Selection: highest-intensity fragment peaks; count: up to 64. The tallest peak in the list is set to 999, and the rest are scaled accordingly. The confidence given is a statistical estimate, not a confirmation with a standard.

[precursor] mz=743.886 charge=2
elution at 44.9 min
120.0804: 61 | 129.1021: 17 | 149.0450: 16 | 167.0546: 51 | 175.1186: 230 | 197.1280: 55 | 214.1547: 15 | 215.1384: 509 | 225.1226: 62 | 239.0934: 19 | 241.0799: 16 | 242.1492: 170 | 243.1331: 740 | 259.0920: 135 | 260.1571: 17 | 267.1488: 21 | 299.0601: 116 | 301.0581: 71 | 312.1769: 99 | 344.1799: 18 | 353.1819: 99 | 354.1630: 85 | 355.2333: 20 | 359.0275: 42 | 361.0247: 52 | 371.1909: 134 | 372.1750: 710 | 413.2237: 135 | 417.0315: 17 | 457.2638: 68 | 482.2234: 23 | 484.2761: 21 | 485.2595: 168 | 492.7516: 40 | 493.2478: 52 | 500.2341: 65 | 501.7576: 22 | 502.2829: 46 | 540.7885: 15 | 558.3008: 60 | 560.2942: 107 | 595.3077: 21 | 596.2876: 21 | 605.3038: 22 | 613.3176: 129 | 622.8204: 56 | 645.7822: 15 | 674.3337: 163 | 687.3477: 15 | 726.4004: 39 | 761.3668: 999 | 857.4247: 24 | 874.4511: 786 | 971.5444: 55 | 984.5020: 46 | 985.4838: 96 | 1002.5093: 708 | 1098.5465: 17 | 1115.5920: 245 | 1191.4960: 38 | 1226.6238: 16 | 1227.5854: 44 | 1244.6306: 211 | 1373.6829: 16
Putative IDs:
1) LEELQISNFTHR 0.99
Modifications: none
Formula: C65H103N19O21
Theoretical neutral mass: 1485.7576 Da
Bonds covered: 11 of 11
From protein: N-terminal acetyltransferase A complex catalytic subunit ARD1 (ARD1, P07347)
Order not fixed by the main ion series: none
Peaks accounted for:
120.0804: 61 = immonium F | 129.1021: 17 = n/a | 149.0450: 16 = n/a | 167.0546: 51 = n/a | 175.1186: 230 = y1 | 197.1280: 55 = n/a | 214.1547: 15 = int(LQ-CO) | 215.1384: 509 = a2 | 225.1226: 62 = b2-H2O | 239.0934: 19 = n/a | 241.0799: 16 = int(EE-H2O) | 242.1492: 170 = int(LQ) | 243.1331: 740 = b2 | 259.0920: 135 = int(EE) | 260.1571: 17 = n/a | 267.1488: 21 = n/a | 299.0601: 116 = n/a | 301.0581: 71 = n/a | 312.1769: 99 = y2 | 344.1799: 18 = a3 | 353.1819: 99 = int(ELQ-H2O) | 354.1630: 85 = b3-H2O | 355.2333: 20 = int(LQI) | 359.0275: 42 = n/a | 361.0247: 52 = n/a | 371.1909: 134 = int(ELQ) | 372.1750: 710 = b3 | 413.2237: 135 = y3 | 417.0315: 17 = n/a | 457.2638: 68 = a4 | 482.2234: 23 = n/a | 484.2761: 21 = int(ELQI) | 485.2595: 168 = b4 | 492.7516: 40 = y8-H2O++ | 493.2478: 52 = y8-NH3++ | 500.2341: 65 = int(EELQ) | 501.7576: 22 = y8++ | 502.2829: 46 = n/a | 540.7885: 15 = n/a | 558.3008: 60 = y9++ | 560.2942: 107 = y4 | 595.3077: 21 = b5-H2O | 596.2876: 21 = b5-NH3 | 605.3038: 22 = n/a | 613.3176: 129 = b5 | 622.8204: 56 = y10++ | 645.7822: 15 = n/a | 674.3337: 163 = y5 | 687.3477: 15 = y11++ | 726.4004: 39 = b6 | 761.3668: 999 = y6 | 857.4247: 24 = y7-NH3 | 874.4511: 786 = y7 | 971.5444: 55 = n/a | 984.5020: 46 = y8-H2O | 985.4838: 96 = y8-NH3 | 1002.5093: 708 = y8 | 1098.5465: 17 = n/a | 1115.5920: 245 = y9 | 1191.4960: 38 = n/a | 1226.6238: 16 = y10-H2O | 1227.5854: 44 = n/a | 1244.6306: 211 = y10 | 1373.6829: 16 = y11

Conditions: Source organism: Saccharomyces cerevisiae. Proteolysis: trypsin. The peptide ions were fragmented by HCD; the mass spectrometer was Q Exactive.